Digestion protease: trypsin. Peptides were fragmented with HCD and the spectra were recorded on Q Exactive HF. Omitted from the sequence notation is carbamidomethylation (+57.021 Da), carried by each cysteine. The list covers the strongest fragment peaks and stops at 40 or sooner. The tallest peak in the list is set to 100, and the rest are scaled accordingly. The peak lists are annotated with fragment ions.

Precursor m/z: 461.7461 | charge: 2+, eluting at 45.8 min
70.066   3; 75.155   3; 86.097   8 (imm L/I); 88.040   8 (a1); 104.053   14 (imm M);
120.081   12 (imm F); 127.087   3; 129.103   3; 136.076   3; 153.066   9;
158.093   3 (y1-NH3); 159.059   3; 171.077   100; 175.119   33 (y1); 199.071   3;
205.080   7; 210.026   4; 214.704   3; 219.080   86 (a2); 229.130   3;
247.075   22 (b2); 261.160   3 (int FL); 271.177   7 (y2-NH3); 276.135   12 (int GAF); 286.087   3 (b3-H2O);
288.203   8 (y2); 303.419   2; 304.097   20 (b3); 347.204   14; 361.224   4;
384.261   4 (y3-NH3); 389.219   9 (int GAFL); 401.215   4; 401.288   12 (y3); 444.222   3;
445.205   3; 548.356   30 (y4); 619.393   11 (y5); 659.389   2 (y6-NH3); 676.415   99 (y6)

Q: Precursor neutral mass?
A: 921.478 Da, which is the difference m/z − 1.00728 multiplied by 2.

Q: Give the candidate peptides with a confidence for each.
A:
  DMGAFLIR (0.99)

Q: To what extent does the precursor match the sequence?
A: The theoretical m/z is 461.7444, which gives an error of +3.7 ppm.

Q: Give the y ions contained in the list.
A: y1, y2, y3, y4, y5 and y6.

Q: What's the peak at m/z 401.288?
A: At m/z 401.288 the ion is y3, which denotes the last 3 residues (LIR), charge 1+.